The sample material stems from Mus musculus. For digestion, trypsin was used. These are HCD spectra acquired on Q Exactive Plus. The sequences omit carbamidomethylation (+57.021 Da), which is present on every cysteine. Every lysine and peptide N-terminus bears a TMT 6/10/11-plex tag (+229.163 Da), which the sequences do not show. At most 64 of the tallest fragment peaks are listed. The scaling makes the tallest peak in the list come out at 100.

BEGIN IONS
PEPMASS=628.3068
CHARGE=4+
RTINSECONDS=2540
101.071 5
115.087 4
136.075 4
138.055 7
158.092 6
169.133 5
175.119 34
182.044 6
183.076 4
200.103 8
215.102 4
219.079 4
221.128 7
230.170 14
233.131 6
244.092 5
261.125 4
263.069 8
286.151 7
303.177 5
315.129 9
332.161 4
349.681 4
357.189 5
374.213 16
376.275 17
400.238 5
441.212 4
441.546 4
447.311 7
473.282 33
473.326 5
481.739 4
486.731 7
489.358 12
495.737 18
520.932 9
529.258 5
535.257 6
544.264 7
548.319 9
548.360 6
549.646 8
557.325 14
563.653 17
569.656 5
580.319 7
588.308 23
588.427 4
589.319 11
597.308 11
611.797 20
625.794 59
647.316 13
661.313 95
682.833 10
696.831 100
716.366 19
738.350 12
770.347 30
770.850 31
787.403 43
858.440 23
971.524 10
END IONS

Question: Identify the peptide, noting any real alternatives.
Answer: {"ADRDESSPYAAM(ox)LAAQDVAQR": "99%"}

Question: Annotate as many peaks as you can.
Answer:
* 175.119 = y1+
* 303.177 = y2+
* 374.213 = y3+
* 473.282 = y4+
* 588.308 = y5+
* 716.366 = y6+
* 787.403 = y7+
* 858.440 = y8+
* 971.524 = y9+
* 495.737 = b7++
* 544.264 = b8++
* 625.794 = b9++
* 661.313 = b10++
* 696.831 = b11++
* 770.347 = b12++
* 158.092 = y1-NH3+
* 286.151 = y2-NH3+
* 357.189 = y3-NH3+
* 349.681 = y6-H2O++
* 486.731 = b7-H2O++
* 535.257 = b8-H2O++
* 200.103 = int(AQ)
* 215.102 = int(DV)
* 219.079 = int(AM(ox))
* 244.092 = int(QD)
* 261.125 = int(PY)
* 315.129 = int(AQD)
* 332.161 = int(PYA)
* 101.071 = Q immonium
* 136.075 = Y immonium
* 230.170 = intact tag
* 770.850 = b12++ iso1